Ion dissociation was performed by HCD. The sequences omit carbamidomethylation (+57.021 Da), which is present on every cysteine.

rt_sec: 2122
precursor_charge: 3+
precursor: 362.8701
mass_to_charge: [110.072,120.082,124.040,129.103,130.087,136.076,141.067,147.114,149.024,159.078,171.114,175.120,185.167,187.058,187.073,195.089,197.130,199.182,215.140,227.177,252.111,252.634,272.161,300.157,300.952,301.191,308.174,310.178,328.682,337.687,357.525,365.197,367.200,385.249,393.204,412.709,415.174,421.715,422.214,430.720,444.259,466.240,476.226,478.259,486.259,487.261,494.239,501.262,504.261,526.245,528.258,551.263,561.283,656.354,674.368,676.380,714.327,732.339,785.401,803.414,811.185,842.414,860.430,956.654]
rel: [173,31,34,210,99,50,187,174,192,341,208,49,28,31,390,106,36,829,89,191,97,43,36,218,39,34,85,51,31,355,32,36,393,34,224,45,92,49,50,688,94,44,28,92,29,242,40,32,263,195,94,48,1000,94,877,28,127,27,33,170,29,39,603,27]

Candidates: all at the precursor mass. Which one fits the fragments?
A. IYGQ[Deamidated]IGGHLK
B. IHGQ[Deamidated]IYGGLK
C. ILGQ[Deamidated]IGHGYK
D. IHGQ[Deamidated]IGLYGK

C: ILGQ[Deamidated]IGHGYK. The b and y ion matches total 2 for A, 3 for B, 13 for C and 4 for D.

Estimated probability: 99%
Fragment annotation:
147.11,y1
310.18,y2
367.20,y3
504.26,y4
252.63,y4²⁺
561.28,y5
674.37,y6
337.69,y6²⁺
803.41,y7
860.43,y8
430.72,y8²⁺
487.26,y9²⁺
227.18,b2
129.10,y1-H2O
130.09,y1-NH3
199.18,a2
159.08,internal GQ[Deamidated]-CO
171.11,internal LG
187.07,internal GQ[Deamidated]
195.09,internal GH
252.11,internal GHG
300.16,internal LGQ[Deamidated]
308.17,internal IGH
365.20,internal IGHG
415.17,internal GHGY
110.07,imm H
136.08,imm Y